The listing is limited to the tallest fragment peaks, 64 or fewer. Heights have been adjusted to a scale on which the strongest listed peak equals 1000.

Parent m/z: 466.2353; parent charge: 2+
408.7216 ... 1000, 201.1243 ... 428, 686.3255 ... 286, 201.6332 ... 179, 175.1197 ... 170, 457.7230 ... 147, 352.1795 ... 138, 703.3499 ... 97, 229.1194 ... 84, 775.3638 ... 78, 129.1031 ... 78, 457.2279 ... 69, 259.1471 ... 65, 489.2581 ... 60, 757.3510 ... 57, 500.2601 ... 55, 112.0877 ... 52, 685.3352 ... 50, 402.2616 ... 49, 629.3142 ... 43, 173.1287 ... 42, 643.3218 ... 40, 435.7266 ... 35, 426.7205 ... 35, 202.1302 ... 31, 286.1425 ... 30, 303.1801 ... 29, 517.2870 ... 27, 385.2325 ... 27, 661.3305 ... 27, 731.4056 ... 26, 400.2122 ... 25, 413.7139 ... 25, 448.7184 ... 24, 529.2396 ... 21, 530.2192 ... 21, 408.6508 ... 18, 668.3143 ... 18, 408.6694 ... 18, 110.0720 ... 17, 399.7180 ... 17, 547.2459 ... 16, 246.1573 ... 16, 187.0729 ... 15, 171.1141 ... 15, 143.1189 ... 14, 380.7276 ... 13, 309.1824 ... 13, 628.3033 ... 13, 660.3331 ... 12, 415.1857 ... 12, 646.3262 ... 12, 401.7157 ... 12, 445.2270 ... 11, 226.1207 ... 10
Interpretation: DLGEDARR (99%)
Cleavages seen: 6 of 7
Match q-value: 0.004
Observed mass: 930.456 Da
Termini: one end was not made by the enzyme
Fragment annotation:
  175.1197 y1
  402.2616 y3
  517.2870 y4
  259.1471 y4^2
  646.3262 y5
  703.3499 y6
  352.1795 y6^2
  408.7216 y7^2
  229.1194 b2
  286.1425 b3
  415.1857 b4
  757.3510 b7
  385.2325 y3-NH3
  500.2601 y4-NH3
  685.3352 y6-H2O
  686.3255 y6-NH3
  399.7180 y7-H2O^2
  400.2122 y7-NH3^2
  201.1243 a2
  457.2279 precursor-H2O^2
  457.7230 precursor-NH3^2
  143.1189 int(LG-CO)
  171.1141 int(LG)
  187.0729 int(GE)
  112.0877 Imm-R-NH3
  202.1302 a2 iso1

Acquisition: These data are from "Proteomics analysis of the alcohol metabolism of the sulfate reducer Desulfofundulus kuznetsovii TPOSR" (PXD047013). Sample origin: Desulfofundulus sp. TPOSR. Sample conditions: strain: TPOSR (DSM 110707); genome: GCF_011393055.1; material: cells; treatment: methanol (20 mM) as electron donor; time: mid-exponential phase. Proteolytic enzyme: trypsin. Run on Orbitrap Exploris 480, fragmented with HCD.